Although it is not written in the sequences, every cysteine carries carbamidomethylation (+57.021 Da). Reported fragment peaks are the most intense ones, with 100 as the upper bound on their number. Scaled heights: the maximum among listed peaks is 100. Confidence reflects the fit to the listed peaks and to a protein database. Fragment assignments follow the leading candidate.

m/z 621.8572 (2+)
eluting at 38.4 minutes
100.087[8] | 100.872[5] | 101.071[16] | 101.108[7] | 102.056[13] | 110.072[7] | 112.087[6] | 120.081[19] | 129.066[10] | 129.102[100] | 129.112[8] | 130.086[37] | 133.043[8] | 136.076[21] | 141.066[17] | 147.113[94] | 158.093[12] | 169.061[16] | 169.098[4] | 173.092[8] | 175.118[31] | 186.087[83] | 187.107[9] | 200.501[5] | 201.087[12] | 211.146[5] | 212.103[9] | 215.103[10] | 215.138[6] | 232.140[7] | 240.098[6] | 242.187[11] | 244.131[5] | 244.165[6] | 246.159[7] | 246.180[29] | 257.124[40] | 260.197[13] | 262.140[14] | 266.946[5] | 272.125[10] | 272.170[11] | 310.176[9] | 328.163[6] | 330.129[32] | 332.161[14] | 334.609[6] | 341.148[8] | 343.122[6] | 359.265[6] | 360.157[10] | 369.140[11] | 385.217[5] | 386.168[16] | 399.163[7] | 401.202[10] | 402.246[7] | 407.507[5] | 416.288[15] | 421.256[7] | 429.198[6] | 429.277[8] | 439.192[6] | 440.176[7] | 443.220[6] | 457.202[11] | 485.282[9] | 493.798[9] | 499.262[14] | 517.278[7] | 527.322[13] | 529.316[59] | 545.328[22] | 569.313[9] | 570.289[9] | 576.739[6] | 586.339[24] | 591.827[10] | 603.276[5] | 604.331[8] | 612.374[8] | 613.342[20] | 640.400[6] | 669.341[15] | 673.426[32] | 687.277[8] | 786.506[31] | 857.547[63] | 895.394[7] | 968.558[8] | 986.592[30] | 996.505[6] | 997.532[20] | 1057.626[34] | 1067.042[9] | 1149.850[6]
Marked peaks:
129.102 → y1-H2O
147.113 → y1
186.087 → b2
857.547 → y8
529.316 → y10²⁺
257.124 → b3
130.086 → y1-NH3
1057.626 → y10
673.426 → y6
786.506 → y7
986.592 → y9
246.180 → y2
586.339 → y11²⁺
545.328 → y5
613.342 → prec-NH3²⁺
997.532 → b10
386.168 → b4
169.061 → b2-NH3
416.288 → y4
102.056 → immonium E
527.322 → y5-H2O
201.087 → int AE
158.093 → a2
369.140 → b4-NH3
457.202 → b5
242.187 → int LK
272.125 → int AEA
493.798 → y9²⁺
570.289 → b6
485.282 → y9-NH3²⁺
173.092 → int AE-CO
429.277 → y8²⁺
101.108 → immonium K
440.176 → b5-NH3
359.265 → y3
240.098 → b3-NH3
439.192 → b5-H2O
Shortlist: {"ANAEALKEGIVK": "confident"}
PTMs: none | Formula: C54H95N15O18 | Calculated monoisotopic mass: 1241.6980 Da | Error: +1.5 ppm | Intensity explained: 63% | Bond coverage: 11 of 11 | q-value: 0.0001 | Neutral mass: 1241.700 Da | Order not shown by the fragments: none

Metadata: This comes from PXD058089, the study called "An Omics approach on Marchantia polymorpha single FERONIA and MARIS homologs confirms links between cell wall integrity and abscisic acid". The sample was sourced from Marchantia polymorpha. Conditions of this sample: run type: fraction series; material: thallus with rhizoids; pooled conditions: Tak-1, Tak-2, Mpfer-1, Mpmri-1; extract: strong cation exchange fractionation; fraction: SCX fraction 7. The protease here was trypsin. Data were collected with HCD fragmentation on Q Exactive Plus.